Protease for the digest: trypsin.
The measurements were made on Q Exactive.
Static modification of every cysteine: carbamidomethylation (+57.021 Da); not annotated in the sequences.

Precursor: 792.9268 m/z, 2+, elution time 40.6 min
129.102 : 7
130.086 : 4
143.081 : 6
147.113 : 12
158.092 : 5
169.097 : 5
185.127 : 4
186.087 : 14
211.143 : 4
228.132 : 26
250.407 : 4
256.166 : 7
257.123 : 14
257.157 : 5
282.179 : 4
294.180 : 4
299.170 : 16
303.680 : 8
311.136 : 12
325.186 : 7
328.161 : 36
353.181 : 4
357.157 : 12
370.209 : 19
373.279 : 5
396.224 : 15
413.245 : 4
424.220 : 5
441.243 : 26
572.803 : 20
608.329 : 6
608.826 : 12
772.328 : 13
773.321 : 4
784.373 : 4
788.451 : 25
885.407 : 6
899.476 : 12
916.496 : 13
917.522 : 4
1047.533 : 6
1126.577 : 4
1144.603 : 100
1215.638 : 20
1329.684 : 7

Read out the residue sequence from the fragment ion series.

The precursor at m/z 792.9268, charge 2+, has a neutral mass of 1583.839 Da.

Take water plus a proton (19.018) as the start and read the y series from the C-terminus:
y1 147.113: +128.095 = K
y3 373.279: +226.166 = possibly L/I + L/I
y 788.451: +415.172 = an unresolved gap
y 916.496: +128.045 = Q
y 1047.533: +131.037 = M
y 1144.603: +97.070 = P
y 1215.638: +71.035 = A
y 1329.684: +114.046 = N
Interval from the last y ion to the full peptide (MH+): 255.16 = possibly R + V (order not shown)

b fragments, read from the N-terminus, starting with one proton (1.007):
b2 143.081: +142.074 = possibly A + A
b3 256.166: +113.085 = L/I
b4 370.209: +114.043 = N
b5 441.243: +71.034 = A

Sequence with mass gaps: {142.074}LNAPMQ{415.172}{226.166}K. Mass does not tell L from I, so L stands for either.

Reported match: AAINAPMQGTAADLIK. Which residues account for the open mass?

142.074 = AA (calculated 142.074)
415.172 = GTAAD (calculated 415.170)
226.166 = LI (calculated 226.168)
The whole peptide comes to 1583.834 Da, against 1583.839 measured.

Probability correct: 99%
Fragment assignments: [(1144.603, "y11"), (441.243, "b5"), (228.132, "int IN"), (788.451, "y8"), (572.803, "y11(2+)"), (1215.638, "y12"), (370.209, "b4"), (299.170, "int AIN"), (396.224, "int INAP"), (186.087, "int NA"), (916.496, "y9"), (147.113, "y1"), (357.157, "int PMQ"), (899.476, "y9-NH3"), (256.166, "b3"), (1329.684, "y13"), (129.102, "y1-H2O"), (1047.533, "y10"), (143.081, "b2"), (608.329, "y12(2+)"), (373.279, "y3"), (424.220, "b5-NH3"), (158.092, "int NA-CO"), (169.097, "int AP"), (1126.577, "y11-H2O"), (353.181, "b4-NH3"), (130.086, "y1-NH3"), (185.127, "int AI")]